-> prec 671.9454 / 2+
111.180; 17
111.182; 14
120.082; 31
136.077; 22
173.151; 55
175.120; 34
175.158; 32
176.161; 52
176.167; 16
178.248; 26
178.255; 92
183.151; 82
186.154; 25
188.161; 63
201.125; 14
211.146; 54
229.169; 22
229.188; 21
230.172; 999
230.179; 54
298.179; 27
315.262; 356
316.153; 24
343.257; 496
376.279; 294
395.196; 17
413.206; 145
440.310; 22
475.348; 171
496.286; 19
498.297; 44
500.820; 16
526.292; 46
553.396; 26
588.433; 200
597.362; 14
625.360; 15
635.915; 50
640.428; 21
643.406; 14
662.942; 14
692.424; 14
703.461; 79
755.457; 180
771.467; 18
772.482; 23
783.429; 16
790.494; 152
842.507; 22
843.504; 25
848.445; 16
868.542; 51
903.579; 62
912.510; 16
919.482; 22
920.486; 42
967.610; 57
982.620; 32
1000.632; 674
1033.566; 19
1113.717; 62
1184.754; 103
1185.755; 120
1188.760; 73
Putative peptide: [+229.1629]-LPLSDIVK[+229.1629]
How sure: secure
Modifications: a TMT 6/10/11-plex tag on the N-terminus and a TMT 6/10/11-plex tag on K8
Calculated monoisotopic mass: 1341.8637 Da
Precursor mass error: +9.3 ppm
Backbone bonds with an ion: 7 of 7
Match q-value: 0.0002
From protein: Transposase (Dhaf_1171, B8G115)
Location: 76-83
Protein's organism: Desulfitobacterium hafniense
Observed mass: 1341.876 Da
Peak annotations:
183.151 → int PL-CO
201.125 → int LS
211.146 → int PL
230.172 → intact tag
298.179 → int PLS
315.262 → a1
316.153 → int LSD
343.257 → b1
376.279 → y1
413.206 → int PLSD
440.310 → b2
475.348 → y2
500.820 → y7²⁺
526.292 → int PLSDI
553.396 → b3
588.433 → y3
625.360 → int PLSDIV
640.428 → b4
662.942 → prec-H2O²⁺
703.461 → y4
755.457 → b5
772.482 → y5-H2O
790.494 → y5
868.542 → b6
903.579 → y6
967.610 → b7
982.620 → y7-H2O
1000.632 → y7

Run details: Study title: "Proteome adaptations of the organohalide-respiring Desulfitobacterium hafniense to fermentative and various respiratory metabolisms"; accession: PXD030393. The sample under study is from Desulfitobacterium hafniense DCB-2. Sample conditions: strain: DCB-2; material: cells; extract: OFF-Gel peptide fraction; fraction: 07. The protein sample was treated with trypsin for digestion. Mass spectrometer Orbitrap Fusion Lumos, fragmentation HCD.